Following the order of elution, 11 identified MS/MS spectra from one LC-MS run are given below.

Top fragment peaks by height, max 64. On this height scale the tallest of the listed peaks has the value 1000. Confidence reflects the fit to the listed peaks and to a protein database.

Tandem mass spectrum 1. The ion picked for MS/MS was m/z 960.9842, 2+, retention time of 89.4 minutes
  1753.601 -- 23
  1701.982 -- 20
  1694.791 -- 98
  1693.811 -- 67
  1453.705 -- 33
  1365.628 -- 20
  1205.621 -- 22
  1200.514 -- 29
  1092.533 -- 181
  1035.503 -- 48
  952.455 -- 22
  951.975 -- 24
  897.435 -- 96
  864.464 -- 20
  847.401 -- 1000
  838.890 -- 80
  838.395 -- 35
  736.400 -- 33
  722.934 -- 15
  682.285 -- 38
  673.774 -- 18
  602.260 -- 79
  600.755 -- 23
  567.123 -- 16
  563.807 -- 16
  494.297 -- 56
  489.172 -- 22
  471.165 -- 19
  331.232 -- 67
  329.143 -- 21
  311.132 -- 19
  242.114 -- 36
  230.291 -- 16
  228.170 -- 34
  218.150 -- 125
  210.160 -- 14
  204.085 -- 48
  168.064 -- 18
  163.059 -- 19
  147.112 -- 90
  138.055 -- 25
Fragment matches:
147.112 y1 +K
218.150 y2 +A
331.232 y3 +L
494.297 y4 +Y
736.400 y6 +NQ
864.464 y7 +Q
1035.503 y9 +GN
1092.533 y10 +G
1205.621 y11 +I
1693.811 y16
847.401 y16(2+)
228.170 b2 +KV
838.395 y16-H2O(2+)
838.890 y16-NH3(2+)
210.160 b2-H2O
951.975 precursor-H2O(2+)
952.455 precursor-NH3(2+)
242.114 internal PGS
329.143 internal PGSS
602.260 internal PGSSC[Carbamidomethyl]I
Proposed sequence: KVPGSSC[Carbamidomethyl]IGGNQNQYLAK [0.99]
Formula: C81H133N25O27S; Mass error: +0.8 ppm; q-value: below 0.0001; Observed mass: 1919.954 Da

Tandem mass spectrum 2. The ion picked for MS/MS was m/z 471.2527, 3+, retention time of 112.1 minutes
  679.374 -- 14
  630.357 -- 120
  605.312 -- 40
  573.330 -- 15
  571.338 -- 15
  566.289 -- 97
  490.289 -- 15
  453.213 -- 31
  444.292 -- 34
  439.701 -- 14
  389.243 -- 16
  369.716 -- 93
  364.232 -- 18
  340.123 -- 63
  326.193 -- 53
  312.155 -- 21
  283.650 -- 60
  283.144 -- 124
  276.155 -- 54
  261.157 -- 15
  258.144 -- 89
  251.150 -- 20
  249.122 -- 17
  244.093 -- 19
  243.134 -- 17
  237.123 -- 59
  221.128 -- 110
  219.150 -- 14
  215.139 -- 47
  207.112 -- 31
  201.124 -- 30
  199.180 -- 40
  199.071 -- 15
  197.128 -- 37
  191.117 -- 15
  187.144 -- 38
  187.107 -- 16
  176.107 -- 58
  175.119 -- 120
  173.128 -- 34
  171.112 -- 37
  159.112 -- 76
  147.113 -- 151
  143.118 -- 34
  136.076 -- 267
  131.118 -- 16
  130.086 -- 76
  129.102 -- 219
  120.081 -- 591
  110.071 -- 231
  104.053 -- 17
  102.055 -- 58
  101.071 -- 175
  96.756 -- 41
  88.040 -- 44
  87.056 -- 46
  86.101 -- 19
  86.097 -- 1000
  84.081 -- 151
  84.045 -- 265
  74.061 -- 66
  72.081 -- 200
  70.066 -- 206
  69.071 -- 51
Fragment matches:
147.113 y1 +K
74.061 y1(2+)
276.155 y2 +E
389.243 y3 +I
490.289 y4 +T
605.312 y5 +D
364.232 b3 +LLH
566.289 b5 +SD
283.650 b5(2+)
679.374 b6 +I
129.102 y1-H2O
130.086 y1-NH3
258.144 y2-H2O
453.213 b8-NH3(2+)
199.180 a2
340.123 internal HSD
84.045 imm E-H2O
84.081 imm K-NH3
86.097 imm L/I
88.040 imm D
101.071 imm Q
102.055 imm E
110.071 imm H
Proposed sequence: LLHSDIQDTIEK [0.99]
Formula: C61H102N16O22; Mass error: +0.6 ppm; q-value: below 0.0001; Observed mass: 1410.736 Da

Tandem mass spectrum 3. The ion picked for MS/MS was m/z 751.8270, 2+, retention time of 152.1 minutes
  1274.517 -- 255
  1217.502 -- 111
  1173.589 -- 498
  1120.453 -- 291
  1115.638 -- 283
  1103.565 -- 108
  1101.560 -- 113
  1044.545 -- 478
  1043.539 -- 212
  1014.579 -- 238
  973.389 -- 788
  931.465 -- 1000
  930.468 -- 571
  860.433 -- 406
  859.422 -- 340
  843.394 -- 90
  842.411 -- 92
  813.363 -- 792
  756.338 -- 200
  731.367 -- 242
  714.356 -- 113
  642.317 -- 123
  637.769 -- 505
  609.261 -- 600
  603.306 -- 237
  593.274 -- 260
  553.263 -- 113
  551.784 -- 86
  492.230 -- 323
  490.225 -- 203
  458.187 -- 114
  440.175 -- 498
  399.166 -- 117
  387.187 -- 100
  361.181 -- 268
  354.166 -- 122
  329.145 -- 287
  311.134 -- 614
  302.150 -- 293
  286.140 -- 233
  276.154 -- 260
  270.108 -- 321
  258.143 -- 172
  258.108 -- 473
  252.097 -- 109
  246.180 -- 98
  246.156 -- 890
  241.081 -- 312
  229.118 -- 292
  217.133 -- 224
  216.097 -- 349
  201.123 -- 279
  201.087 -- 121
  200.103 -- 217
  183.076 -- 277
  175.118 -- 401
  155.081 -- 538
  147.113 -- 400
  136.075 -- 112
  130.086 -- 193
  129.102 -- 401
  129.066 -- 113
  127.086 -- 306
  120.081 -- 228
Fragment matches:
147.113 y1 +K
276.154 y2 +E
492.230 y4 +SE
593.274 y5 +T
756.338 y6 +Y
813.363 y7 +G
973.389 y8 +C[Carbamidomethyl]
1120.453 y9 +F
1217.502 y10 +P
609.261 y10(2+)
1274.517 y11 +G
637.769 y11(2+)
229.118 b2 +LD
286.140 b3 +G
129.102 y1-H2O
130.086 y1-NH3
387.187 y3-H2O
201.123 a2
258.143 a3
270.108 internal DGP
302.150 internal GPF
120.081 imm F
136.075 imm Y
Proposed sequence: LDGPFC[Carbamidomethyl]GYTSEEK [0.99]
Formula: C65H95N15O24S; Mass error: -0.0 ppm; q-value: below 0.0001; Observed mass: 1501.639 Da

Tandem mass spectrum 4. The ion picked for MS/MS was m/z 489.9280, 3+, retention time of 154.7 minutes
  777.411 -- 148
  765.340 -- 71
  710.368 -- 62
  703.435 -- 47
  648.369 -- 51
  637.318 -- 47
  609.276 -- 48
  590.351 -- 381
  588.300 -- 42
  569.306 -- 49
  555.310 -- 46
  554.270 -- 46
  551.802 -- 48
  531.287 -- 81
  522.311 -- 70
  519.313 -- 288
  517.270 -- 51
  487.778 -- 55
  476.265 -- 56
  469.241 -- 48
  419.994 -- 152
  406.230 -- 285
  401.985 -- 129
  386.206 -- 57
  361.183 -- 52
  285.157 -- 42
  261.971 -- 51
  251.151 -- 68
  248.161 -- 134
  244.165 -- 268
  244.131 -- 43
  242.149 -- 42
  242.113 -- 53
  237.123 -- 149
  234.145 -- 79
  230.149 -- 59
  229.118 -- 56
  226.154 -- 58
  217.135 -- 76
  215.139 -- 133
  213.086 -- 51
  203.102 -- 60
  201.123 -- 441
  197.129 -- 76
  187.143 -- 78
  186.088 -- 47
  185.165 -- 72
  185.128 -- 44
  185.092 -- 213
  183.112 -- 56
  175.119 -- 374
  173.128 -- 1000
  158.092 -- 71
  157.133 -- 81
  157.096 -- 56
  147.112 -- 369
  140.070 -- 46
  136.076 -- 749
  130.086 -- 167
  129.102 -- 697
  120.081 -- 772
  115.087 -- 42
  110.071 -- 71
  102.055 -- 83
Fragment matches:
147.112 y1 +K
248.161 y2 +T
406.230 y4 +GT
519.313 y5 +L
590.351 y6 +A
703.435 y7 +I
157.096 b2 +VG
285.157 b3 +Q
386.206 b4 +T
765.340 b7 +TYD
130.086 y1-NH3
230.149 y2-H2O
251.151 y5-H2O(2+)
469.241 b5-H2O
129.102 a2
242.149 internal ALG
136.076 imm Y
Proposed sequence: VGQTTYDIALGTTK [0.99]
Formula: C64H106N16O23; Mass error: +0.3 ppm; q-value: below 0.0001; Observed mass: 1466.762 Da

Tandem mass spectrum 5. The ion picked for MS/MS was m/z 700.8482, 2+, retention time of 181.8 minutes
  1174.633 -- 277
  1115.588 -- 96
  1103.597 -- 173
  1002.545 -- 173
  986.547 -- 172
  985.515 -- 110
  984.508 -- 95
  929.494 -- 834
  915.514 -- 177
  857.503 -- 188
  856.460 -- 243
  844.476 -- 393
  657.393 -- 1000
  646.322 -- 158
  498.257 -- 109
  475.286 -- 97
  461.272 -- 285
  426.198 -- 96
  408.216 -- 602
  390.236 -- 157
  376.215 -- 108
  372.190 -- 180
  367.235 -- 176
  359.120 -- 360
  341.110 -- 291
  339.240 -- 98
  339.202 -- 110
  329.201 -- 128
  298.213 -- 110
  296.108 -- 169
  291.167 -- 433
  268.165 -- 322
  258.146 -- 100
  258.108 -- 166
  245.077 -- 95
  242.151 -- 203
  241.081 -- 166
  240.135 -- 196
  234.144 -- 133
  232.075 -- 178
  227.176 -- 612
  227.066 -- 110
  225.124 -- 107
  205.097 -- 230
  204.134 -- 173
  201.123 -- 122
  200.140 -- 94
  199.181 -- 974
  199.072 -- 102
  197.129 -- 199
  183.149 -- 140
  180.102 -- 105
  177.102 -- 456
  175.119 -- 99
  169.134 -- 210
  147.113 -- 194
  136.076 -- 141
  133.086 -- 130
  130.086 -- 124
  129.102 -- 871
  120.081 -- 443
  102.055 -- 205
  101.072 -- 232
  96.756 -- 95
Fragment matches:
147.113 y1 +K
234.144 y2 +S
929.494 y8
245.077 b2 +ED
359.120 b3 +N
129.102 y1-H2O
130.086 y1-NH3
227.066 b2-H2O
341.110 b3-H2O
102.055 a1
101.072 imm Q
Proposed sequence: EDNIPQLEDISK [0.90]
Formula: C59H97N15O24; Mass error: -0.9 ppm; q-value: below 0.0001; Observed mass: 1399.682 Da
Looks chimeric with: GFEKPSPIQEESIPVAVSGK, 3+, precursor 700.37. Ions: y2 204.134, b2 205.097, y3 291.167, y4 390.236, y5 461.272, b6 646.322, y7 657.393, b8 856.460, y9 857.503, b9 984.508, y10 986.547, y11 1115.588

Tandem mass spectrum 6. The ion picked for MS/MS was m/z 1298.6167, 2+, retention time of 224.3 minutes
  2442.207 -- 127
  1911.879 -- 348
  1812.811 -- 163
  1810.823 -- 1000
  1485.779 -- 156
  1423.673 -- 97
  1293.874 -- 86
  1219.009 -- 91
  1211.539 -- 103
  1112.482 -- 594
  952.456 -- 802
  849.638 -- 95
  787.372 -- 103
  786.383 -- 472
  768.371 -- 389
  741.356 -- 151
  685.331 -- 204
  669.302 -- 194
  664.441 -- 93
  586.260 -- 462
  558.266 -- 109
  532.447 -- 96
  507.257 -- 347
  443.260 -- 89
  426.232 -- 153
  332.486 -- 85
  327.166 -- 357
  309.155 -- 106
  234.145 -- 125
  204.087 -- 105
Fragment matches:
234.145 y2 +SK
507.257 y4 +C[Carbamidomethyl]I
741.356 y6 +SF
952.456 y8 +PN
1112.482 y9 +C[Carbamidomethyl]
1211.539 y10 +V
1810.823 y16
1911.879 y17 +T
426.232 b4
586.260 b5 +C[Carbamidomethyl]
685.331 b6 +V
786.383 b7 +T
768.371 b7-H2O
558.266 a5
309.155 internal PTQ-H2O
327.166 internal PTQ
Proposed sequence: VPTQC[Carbamidomethyl]VTPSSSQIVC[Carbamidomethyl]PNSFC[Carbamidomethyl]ISK [0.90]
Formula: C109H178N30O37S3; Mass error: +2.2 ppm; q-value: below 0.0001; Observed mass: 2595.219 Da

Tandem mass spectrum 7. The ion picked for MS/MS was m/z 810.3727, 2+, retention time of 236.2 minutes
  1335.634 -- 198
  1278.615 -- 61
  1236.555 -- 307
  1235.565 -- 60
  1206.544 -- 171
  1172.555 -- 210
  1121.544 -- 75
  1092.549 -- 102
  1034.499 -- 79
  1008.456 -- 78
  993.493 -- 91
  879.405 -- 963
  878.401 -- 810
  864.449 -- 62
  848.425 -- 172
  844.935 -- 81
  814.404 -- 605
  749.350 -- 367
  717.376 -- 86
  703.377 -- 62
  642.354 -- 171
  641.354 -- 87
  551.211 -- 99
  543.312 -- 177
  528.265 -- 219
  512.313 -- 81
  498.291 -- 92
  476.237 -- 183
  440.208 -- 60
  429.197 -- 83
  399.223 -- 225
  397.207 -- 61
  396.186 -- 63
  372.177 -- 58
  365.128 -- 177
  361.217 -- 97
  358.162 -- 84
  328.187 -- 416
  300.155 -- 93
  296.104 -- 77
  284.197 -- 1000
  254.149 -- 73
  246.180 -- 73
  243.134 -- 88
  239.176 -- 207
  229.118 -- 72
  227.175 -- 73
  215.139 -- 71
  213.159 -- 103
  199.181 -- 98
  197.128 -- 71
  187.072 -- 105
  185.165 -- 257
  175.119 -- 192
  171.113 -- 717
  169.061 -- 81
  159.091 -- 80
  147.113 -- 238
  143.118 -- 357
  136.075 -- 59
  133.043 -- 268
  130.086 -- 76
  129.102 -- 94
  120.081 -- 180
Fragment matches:
147.113 y1 +K
246.180 y2 +V
476.237 y4 +DD
749.350 y6 +C[Carbamidomethyl]I
848.425 y7 +V
1034.499 y8 +W
1206.544 y10 +GD
187.072 b2 +EG
300.155 b3 +L
129.102 y1-H2O
130.086 y1-NH3
169.061 b2-H2O
396.186 b4-H2O
133.043 imm C(cam)
159.091 imm W
Proposed sequence: EGLNGDWVC[Carbamidomethyl]IDDVK [0.99]
Formula: C69H106N18O25S; Mass error: +0.7 ppm; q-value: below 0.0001; Observed mass: 1618.731 Da
Looks chimeric with: AVLVDLEPGTM[Oxidation]DSVR, 2+, precursor 809.41. Ions: b2 171.113, y1 175.119, b3 284.197, y3 361.217, b5 498.291, y8 878.401, y11 1235.565

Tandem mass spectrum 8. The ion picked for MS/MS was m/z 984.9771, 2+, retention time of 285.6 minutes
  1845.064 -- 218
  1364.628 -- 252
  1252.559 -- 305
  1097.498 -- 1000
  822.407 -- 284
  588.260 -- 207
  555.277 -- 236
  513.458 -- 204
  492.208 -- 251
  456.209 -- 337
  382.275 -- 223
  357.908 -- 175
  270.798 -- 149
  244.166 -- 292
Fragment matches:
244.166 y2 +PK
822.407 y7
1364.628 y12
492.208 b4
588.260 b5-NH3
Proposed sequence: FTENILNGEEMATQFPK [0.90]
Formula: C87H133N21O29S; Mass error: +5.0 ppm; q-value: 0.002; Observed mass: 1967.940 Da

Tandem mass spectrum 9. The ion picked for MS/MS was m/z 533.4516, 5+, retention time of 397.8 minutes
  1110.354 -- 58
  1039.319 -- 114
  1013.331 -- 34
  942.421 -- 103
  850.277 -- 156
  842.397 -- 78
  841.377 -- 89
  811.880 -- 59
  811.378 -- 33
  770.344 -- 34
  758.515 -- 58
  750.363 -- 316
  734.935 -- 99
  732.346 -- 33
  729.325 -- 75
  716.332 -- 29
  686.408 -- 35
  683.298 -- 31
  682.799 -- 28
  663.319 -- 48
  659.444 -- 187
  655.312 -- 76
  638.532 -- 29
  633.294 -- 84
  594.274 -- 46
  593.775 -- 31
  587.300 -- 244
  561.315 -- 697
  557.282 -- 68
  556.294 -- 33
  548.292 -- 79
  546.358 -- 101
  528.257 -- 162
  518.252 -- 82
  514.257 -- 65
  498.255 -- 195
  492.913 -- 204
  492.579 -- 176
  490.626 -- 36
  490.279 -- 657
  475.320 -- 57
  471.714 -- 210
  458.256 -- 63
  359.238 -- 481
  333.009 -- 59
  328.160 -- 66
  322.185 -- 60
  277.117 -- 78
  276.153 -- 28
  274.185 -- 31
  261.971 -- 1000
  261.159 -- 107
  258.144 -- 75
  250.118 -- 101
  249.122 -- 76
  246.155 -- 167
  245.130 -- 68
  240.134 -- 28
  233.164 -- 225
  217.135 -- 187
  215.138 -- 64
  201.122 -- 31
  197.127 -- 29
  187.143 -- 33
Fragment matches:
276.153 y2 +EK
518.252 y5 +GNA
655.312 y6 +H
328.160 y6(2+)
770.344 y7 +D
841.377 y8 +A
942.421 y9 +T
471.714 y9(2+)
528.257 y10(2+) +I
593.775 y11(2+) +M
261.159 b2 +IF
682.799 b11(2+)
258.144 y2-H2O
233.164 a2
683.298 b11(2+) 13C
Proposed sequence: IFEAC[Carbamidomethyl]EKHDYALMITADHGNAEK [0.90]
Formula: C115H175N31O38S2; Mass error: +2.3 ppm; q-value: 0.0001; Observed mass: 2662.222 Da

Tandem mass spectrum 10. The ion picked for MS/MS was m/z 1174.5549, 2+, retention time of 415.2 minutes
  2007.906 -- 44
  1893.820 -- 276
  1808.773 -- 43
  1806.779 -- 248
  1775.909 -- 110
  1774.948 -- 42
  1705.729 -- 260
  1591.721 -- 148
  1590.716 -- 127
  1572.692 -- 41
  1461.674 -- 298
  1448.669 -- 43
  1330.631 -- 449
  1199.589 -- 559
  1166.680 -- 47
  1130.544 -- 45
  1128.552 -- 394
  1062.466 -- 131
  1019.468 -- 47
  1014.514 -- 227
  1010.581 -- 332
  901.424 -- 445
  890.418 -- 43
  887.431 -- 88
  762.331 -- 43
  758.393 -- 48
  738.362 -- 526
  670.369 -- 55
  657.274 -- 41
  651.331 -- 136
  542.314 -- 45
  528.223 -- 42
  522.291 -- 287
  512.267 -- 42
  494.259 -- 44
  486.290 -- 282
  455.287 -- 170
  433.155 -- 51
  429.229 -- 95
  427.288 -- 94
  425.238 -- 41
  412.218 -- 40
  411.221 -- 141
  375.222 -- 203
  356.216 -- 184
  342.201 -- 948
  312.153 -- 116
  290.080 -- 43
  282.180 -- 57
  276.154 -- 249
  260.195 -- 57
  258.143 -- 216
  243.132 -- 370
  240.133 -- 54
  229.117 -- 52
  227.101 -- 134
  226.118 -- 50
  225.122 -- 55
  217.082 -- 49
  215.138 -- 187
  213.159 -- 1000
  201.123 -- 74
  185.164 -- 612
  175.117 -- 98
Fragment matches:
276.154 y2 +EK
375.222 y3 +V
522.291 y4 +F
651.331 y5 +E
738.362 y6 +S
901.424 y7 +Y
1014.514 y8 +L
1128.552 y9 +N
1199.589 y10 +A
1330.631 y11 +M
1461.674 y12 +M
1590.716 y13 +E
1705.729 y14 +D
1806.779 y15 +T
1893.820 y16 +S
213.159 b2 +VL
342.201 b3 +E
455.287 b4 +L
542.314 b5 +S
758.393 b7 +TD
887.431 b8 +E
258.143 y2-H2O
1572.692 y13-H2O
185.164 a2
427.288 a4
201.123 internal LS
215.138 internal LE-CO
217.082 internal TD
225.122 internal LE-H2O
229.117 internal VE
243.132 internal LE
356.216 internal LEL
433.155 internal STDE
1591.721 y13 13C
Proposed sequence: VLELSTDEMMANLYSEFVEK [0.99]
Formula: C103H162N22O36S2; Mass error: -0.5 ppm; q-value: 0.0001; Observed mass: 2347.095 Da

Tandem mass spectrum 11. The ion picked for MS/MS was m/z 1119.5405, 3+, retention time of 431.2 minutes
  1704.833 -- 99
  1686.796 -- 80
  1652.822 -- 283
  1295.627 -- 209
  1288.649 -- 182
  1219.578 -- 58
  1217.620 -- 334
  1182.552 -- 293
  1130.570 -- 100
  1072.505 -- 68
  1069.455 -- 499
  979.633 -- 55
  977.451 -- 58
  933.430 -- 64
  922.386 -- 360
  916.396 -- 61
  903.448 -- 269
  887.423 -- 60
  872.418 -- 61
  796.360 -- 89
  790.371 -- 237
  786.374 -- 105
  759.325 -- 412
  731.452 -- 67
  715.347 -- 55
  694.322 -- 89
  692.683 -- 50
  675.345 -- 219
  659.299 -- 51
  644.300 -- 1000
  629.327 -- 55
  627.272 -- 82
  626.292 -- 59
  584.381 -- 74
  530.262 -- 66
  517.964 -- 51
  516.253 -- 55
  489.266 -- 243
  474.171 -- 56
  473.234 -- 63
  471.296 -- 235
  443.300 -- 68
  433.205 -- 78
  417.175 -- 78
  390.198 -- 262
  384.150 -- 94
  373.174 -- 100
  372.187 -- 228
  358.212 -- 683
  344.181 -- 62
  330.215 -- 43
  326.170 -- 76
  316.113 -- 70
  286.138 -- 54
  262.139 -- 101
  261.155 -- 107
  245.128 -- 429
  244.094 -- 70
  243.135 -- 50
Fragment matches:
261.155 y2 +NK
433.205 y4 +GD
644.300 y6 +PN
759.325 y7 +D
922.386 y8 +Y
1069.455 y9 +F
1182.552 y10 +L
1295.627 y11 +L
1652.822 y14 +PFL
243.135 b2 +EI
344.181 b3 +T
933.430 b8
626.292 y6-H2O
627.272 y6-NH3
903.448 y16-NH3(2+)
326.170 b3-H2O
473.234 b4-H2O
715.347 b6-H2O
786.374 b7-H2O
916.396 b8-NH3
1686.796 b15-H2O
245.128 internal PF
316.113 internal EEG
358.212 internal LPF
384.150 internal DPNG
471.296 internal LPFL
584.381 internal PFLLL
731.452 internal PFLLLF
Proposed sequence: EITFQNAEELTEEGLPFLLLFYDPNGDNK [0.90]
Formula: C153H226N34O51; Mass error: -4.2 ppm; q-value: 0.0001; Observed mass: 3355.600 Da

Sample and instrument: Organism of origin: Trichoplax sp. H2. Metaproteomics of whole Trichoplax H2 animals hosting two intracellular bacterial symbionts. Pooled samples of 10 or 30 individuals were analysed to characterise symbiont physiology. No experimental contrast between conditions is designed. Sample conditions: material: whole animals. Digested with trypsin. Data were collected with HCD fragmentation on Q Exactive.